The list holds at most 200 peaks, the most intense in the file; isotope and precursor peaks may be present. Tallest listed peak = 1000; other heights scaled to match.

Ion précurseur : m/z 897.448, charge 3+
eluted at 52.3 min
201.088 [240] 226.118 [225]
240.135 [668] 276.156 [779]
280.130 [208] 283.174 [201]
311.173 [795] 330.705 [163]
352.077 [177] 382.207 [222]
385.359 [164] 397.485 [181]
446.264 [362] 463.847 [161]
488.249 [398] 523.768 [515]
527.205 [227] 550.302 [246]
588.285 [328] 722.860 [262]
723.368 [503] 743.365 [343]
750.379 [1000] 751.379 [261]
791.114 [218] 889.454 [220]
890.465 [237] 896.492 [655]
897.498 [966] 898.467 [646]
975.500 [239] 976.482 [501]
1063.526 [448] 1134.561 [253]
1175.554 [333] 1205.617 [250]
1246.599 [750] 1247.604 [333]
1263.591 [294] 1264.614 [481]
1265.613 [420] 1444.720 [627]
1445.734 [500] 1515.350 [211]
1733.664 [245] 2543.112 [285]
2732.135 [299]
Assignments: 201.09 int(AE) | 226.12 int(PQ) | 240.14 b3 | 276.16 y2 | 283.17 a4 | 311.17 b4 | 382.21 int(PAAAA) | 446.26 y4 | 550.30 b7 | 722.86 y15++ | 750.38 b9 | 751.38 b9 isotope | 889.45 y8 | 890.47 y8 isotope | 975.50 b11 | 976.48 y9 | 1063.53 y10 | 1134.56 y11 | 1175.55 b13 | 1205.62 y12 | 1246.60 b14 | 1247.60 b14 isotope | 1444.72 y15 | 1445.73 y15 isotope
Call: APAAPAAAEPQAEAPAAAASSEQSVAVKE
Match probability: 0.98
Monoisotopic mass: 2689.3195 Da; Intensity explained: 55%; Cleavages seen: 14 of 28; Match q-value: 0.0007; Source protein: Brain acid soluble protein 1 (Basp1, Q91XV3); Organism: Mus musculus; Observed mass: 2689.322 Da

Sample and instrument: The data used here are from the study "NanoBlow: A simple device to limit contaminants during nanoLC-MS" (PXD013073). Sample source (organism): Mus musculus. Sample conditions: material: brain tryptic digest; dose: 100 ng peptide injected. Protein digestion was performed with trypsin. Instrument used: Q Exactive. Fragmentation used: HCD.